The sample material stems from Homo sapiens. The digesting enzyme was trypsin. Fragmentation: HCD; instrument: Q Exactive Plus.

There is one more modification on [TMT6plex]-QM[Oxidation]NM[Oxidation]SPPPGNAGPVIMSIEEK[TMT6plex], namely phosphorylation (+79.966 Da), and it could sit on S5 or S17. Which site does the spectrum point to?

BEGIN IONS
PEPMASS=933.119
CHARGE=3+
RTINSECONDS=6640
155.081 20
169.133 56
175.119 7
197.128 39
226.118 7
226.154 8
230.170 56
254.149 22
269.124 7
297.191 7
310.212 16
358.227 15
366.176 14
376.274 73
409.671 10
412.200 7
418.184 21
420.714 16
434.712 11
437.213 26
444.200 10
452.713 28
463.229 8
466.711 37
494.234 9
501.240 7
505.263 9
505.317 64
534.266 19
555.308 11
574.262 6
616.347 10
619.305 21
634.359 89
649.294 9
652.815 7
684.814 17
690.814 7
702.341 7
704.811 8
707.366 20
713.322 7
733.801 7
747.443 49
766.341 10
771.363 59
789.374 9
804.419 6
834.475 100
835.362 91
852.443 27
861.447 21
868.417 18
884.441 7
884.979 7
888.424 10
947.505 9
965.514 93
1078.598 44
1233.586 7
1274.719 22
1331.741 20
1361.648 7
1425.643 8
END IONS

With the modification on S5 there is a fit to y5 at 834.475, y6 at 965.514 and y7 at 1078.598; with it on S17 there is not. site: S5 | peptide: [TMT6plex]-QM[Oxidation]NM[Oxidation]S[Phospho]PPPGNAGPVIMSIEEK[TMT6plex].

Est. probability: 99%
Assignments: 376.274 -> y1; 505.317 -> y2; 634.359 -> y3; 747.443 -> y4; 834.475 -> y5; 965.514 -> y6; 1078.598 -> y7; 1274.719 -> y9; 1331.741 -> y10; 358.227 -> b1; 505.263 -> b2; 619.305 -> b3; 766.341 -> b4; 616.347 -> y3-H2O; 947.505 -> y6-H2O; 555.308 -> b3-CH4SO; 702.341 -> b4-CH4SO; 835.362 -> b5-H3PO4; 1425.643 -> b12-H3PO4; 155.081 -> internal-PG; 169.133 -> internal-PV-CO; 197.128 -> internal-PV; 226.118 -> internal-AGP; 254.149 -> internal-GPV; 269.124 -> internal-PGN; 310.212 -> internal-PVI; 366.176 -> internal-PPGN; 437.213 -> internal-PPGNA; 463.229 -> internal-PPPGN; 494.234 -> internal-PPGNAG; 534.266 -> internal-PPPGNA; 230.170 -> whole tag